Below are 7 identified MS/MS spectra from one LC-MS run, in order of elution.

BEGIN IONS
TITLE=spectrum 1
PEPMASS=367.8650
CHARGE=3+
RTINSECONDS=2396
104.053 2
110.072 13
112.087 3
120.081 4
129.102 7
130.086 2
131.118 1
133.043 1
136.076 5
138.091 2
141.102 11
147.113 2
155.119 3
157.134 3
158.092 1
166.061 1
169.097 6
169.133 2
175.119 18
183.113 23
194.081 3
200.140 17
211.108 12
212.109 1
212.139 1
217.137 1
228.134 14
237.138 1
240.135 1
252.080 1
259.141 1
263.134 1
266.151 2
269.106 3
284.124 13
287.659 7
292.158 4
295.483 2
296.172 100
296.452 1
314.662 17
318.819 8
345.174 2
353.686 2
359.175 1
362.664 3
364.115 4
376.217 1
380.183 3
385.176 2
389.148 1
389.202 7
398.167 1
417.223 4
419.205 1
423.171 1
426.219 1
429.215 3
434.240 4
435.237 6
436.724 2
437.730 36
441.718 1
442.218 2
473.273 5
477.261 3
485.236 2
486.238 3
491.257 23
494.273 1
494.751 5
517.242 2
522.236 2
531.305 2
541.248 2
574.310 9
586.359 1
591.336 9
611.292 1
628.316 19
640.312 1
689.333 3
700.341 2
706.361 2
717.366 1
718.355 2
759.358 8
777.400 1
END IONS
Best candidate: LNPADPYRR (0.99)
Mods: none
Monoisotopic mass: 1100.5727 Da
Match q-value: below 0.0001
Peak identities: 296.172 = y4^2 | 437.730 = y7^2 | 175.119 = y1 | 200.140 = a2 | 228.134 = b2 | 284.124 = internal PAD | 211.108 = b2-NH3 | 141.102 = internal PA-CO | 574.310 = y4-NH3 | 591.336 = y4 | 389.202 = y6^2 | 287.659 = y4-NH3^2 | 169.097 = internal PA | 136.076 = immonium Y | 494.751 = y8^2 | 417.223 = internal PYR | 292.158 = y7^3 | 477.261 = y3-NH3 | 486.238 = y8-NH3^2 | 429.215 = y7-NH3^2 | 112.087 = immonium R-NH3 | 689.333 = y5-NH3 | 353.686 = y5^2 | 345.174 = y5-NH3^2 | 706.361 = y5 | 700.341 = internal PADPYR | 158.092 = y1-NH3 | 398.167 = internal NPAD | 777.400 = y6

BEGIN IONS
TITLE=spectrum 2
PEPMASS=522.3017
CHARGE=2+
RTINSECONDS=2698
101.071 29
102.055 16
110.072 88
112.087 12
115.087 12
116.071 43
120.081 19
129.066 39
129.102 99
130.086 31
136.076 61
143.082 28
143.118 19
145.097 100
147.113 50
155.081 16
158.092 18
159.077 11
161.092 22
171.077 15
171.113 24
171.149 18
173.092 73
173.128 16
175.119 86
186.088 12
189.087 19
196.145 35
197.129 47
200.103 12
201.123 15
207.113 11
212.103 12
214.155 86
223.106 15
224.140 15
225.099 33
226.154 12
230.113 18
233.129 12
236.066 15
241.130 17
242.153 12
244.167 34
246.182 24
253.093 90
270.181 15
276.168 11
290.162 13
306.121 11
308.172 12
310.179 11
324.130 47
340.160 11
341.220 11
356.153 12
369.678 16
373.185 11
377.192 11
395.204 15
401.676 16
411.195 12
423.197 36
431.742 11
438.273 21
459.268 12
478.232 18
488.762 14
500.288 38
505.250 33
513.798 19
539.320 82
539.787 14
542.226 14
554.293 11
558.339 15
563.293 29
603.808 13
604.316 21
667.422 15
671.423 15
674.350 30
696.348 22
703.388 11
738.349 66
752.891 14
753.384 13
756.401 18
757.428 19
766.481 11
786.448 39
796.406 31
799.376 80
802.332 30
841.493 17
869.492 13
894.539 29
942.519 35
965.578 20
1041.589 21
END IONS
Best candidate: TRDIVNGLR (0.90)
Mods: none
Monoisotopic mass: 1042.5883 Da
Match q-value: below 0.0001
Peak identities: 175.119 = y1 | 786.448 = y7 | 513.798 = precursor-NH3^2 | 756.401 = b7 | 158.092 = y1-NH3 | 841.493 = a8 | 241.130 = b2-NH3 | 558.339 = y5 | 671.423 = y6 | 869.492 = b8 | 112.087 = immonium R-NH3 | 356.153 = b3-NH3 | 459.268 = y4 | 373.185 = b3
Further peaks fit a co-eluting peptide: DHAVVVGQYRPPPK [z=3] - 147.113 = y1 | 244.167 = y2 | 253.093 = b2 | 324.130 = b3 | 341.220 = y3 | 423.197 = b4 | 438.273 = y4 | 942.519 = y8 | 1041.589 = y9

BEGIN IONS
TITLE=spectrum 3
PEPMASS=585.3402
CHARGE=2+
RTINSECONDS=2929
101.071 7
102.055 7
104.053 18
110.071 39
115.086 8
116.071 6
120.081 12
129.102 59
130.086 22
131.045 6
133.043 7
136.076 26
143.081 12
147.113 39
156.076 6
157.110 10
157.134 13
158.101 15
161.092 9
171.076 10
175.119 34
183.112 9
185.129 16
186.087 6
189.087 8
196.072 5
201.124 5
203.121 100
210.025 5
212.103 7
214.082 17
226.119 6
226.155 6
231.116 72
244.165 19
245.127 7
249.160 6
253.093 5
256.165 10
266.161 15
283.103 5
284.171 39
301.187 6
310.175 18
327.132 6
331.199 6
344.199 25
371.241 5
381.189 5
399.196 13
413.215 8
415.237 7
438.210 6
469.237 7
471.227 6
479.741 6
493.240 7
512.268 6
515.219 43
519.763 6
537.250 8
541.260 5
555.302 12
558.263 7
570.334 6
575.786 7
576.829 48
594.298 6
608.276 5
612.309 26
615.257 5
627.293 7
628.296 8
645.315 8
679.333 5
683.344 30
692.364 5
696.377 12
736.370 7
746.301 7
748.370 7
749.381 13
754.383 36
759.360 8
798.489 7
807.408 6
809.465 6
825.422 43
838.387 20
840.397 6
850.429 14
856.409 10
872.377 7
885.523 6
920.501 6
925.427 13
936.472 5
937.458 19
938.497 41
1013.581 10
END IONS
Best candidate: RQSPINIVSR (0.90)
Mods: none
Monoisotopic mass: 1168.6677 Da
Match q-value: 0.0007
Peak identities: 576.829 = precursor-NH3^2 | 175.119 = y1 | 344.199 = a3 | 696.377 = b6 | 1013.581 = y9 | 157.110 = y1-H2O | 798.489 = y7 | 245.127 = y2-NH3 | 101.071 = immonium Q | 885.523 = y8 | 809.465 = b7 | 570.334 = y5-H2O
Further peaks fit a co-eluting peptide: MVLAAAGGVDHK [z=2] - 147.113 = y1 | 231.116 = b2 | 284.171 = y2 | 415.237 = b4 | 612.309 = y6 | 754.383 = y8 | 825.422 = y9

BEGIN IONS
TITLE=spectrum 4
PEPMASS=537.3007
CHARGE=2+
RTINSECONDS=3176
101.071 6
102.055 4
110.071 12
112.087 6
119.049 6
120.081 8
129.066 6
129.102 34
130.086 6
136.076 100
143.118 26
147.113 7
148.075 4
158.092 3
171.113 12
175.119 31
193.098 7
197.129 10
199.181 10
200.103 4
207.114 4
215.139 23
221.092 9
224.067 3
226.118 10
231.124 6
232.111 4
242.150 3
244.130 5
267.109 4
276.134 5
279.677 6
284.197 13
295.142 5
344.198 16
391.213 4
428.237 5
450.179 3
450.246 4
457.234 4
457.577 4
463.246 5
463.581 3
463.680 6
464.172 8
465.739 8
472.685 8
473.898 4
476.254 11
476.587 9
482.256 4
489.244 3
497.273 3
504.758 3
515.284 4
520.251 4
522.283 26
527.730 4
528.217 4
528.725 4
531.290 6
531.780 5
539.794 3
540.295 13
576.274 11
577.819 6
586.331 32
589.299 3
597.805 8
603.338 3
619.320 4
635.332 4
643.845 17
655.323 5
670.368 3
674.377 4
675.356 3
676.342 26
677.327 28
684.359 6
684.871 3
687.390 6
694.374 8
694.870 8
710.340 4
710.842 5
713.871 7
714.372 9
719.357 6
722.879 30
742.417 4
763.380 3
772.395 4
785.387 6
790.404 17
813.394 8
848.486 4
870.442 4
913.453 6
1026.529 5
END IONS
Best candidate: GLILTSNNNK (0.90)
Mods: none
Monoisotopic mass: 1072.5877 Da
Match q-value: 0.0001
Peak identities: 129.102 = y1-H2O | 677.327 = y6 | 143.118 = a2 | 790.404 = y7 | 284.197 = b3 | 171.113 = b2 | 576.274 = y5 | 147.113 = y1 | 130.086 = y1-NH3 | 244.130 = y2-NH3 | 772.395 = y7-H2O | 489.244 = y4

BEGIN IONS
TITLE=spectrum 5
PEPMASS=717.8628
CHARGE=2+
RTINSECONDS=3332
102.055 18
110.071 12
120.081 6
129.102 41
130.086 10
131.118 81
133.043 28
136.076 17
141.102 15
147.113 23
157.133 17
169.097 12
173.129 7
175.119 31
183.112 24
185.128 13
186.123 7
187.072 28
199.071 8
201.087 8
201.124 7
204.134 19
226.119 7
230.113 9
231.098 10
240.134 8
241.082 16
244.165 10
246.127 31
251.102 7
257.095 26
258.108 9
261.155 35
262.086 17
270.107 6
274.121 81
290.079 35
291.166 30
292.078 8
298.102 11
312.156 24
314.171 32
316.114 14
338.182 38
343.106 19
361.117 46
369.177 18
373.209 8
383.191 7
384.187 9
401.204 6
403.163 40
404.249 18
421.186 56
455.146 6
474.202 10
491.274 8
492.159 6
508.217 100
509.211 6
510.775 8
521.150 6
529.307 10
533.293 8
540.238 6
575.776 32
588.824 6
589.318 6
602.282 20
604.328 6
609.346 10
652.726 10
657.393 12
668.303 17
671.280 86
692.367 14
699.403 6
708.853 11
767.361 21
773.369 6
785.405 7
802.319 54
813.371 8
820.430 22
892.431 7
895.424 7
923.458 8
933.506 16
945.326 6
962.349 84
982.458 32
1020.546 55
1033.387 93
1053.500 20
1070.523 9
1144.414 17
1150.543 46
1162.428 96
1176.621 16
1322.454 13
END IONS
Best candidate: EEGVSLQYRPEK (0.90)
Mods: none
Monoisotopic mass: 1433.7151 Da
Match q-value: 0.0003
Peak identities: 1020.546 = y8 | 129.102 = y1-H2O | 147.113 = y1 | 820.430 = y6 | 102.055 = a1 | 136.076 = immonium Y | 933.506 = y7 | 1176.621 = y10 | 241.082 = b2-H2O | 692.367 = y5 | 316.114 = b3 | 708.853 = precursor-H2O^2 | 298.102 = b3-H2O | 529.307 = y4 | 130.086 = y1-NH3 | 231.098 = a2 | 373.209 = y3 | 510.775 = y8^2 | 588.824 = y10^2

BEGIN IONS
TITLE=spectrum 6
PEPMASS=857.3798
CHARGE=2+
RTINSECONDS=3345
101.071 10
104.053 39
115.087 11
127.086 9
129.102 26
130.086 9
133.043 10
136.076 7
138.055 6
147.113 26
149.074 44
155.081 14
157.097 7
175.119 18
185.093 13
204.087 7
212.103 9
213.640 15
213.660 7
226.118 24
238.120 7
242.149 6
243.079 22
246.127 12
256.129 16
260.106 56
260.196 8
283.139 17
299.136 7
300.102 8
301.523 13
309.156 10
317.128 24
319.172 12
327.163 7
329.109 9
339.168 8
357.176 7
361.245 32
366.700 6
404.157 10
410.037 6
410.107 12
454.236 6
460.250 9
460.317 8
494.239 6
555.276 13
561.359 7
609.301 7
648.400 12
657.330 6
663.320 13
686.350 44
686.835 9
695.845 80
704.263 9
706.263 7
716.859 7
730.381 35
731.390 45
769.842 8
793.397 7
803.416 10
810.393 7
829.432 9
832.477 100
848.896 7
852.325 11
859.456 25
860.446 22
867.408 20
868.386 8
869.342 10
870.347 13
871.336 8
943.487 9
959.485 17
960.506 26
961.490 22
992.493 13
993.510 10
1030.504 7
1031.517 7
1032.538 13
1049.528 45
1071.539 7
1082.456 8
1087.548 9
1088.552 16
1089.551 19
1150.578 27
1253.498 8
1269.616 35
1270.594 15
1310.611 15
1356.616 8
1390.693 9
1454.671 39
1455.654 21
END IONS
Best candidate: MQGSC[Carbamidomethyl]TGC[Carbamidomethyl]PSSTVTLK (0.99)
Mods: carbamidomethylation on C5 and carbamidomethylation on C8
Monoisotopic mass: 1712.7532 Da
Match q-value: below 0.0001
Peak identities: 832.477 = y8 | 260.106 = b2 | 1049.528 = y10 | 104.053 = immonium M | 1454.671 = y14 | 361.245 = y3 | 1150.578 = y11 | 129.102 = y1-H2O | 147.113 = y1 | 317.128 = b3 | 243.079 = b2-NH3 | 1310.611 = y12 | 648.400 = y6 | 101.071 = immonium Q | 133.043 = immonium C(cam) | 404.157 = b4 | 130.086 = y1-NH3 | 260.196 = y2 | 300.102 = b3-NH3 | 460.317 = y4 | 561.359 = y5 | 1031.517 = y10-H2O

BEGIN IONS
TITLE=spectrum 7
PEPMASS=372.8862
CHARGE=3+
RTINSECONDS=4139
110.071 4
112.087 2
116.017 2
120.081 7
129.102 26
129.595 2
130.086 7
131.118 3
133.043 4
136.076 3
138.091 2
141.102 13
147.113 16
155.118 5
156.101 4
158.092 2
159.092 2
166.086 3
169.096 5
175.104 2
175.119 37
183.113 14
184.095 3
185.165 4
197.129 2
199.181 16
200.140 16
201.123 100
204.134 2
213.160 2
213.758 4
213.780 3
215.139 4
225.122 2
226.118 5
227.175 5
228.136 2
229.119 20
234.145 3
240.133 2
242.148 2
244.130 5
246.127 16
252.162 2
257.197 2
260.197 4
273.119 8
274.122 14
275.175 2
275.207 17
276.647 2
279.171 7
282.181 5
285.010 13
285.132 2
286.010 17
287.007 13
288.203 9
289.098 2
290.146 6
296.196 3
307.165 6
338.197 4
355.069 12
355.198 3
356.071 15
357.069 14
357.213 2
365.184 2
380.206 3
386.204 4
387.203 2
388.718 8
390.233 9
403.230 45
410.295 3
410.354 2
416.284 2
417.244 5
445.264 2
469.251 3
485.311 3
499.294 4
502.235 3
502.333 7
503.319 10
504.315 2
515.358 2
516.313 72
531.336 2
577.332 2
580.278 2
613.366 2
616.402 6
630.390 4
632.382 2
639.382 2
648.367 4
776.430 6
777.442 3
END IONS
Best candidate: NLIC[Carbamidomethyl]IIDKK (0.90)
Mods: carbamidomethylation on C4
Monoisotopic mass: 1115.6373 Da
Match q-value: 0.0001
Peak identities: 129.102 = y1-H2O | 275.207 = y2 | 200.140 = a2 | 147.113 = y1 | 503.319 = y4 | 390.233 = y3 | 388.718 = y6^2 | 130.086 = y1-NH3 | 616.402 = y5 | 776.430 = y6 | 133.043 = immonium C(cam) | 485.311 = y4-H2O | 380.206 = y6-NH3^2 | 257.197 = y2-H2O | 252.162 = y4^2 | 228.136 = b2 | 445.264 = y7^2 | 129.595 = y2-NH3^2

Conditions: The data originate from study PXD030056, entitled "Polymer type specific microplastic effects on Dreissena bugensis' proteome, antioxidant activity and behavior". Origin (species): Dreissena rostriformis bugensis. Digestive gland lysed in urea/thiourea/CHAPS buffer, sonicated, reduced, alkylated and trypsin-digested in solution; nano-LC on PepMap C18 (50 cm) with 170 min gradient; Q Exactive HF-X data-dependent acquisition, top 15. Experimental condition: material: digestive gland. Digestion was done with trypsin. Recorded on Q Exactive HF-X.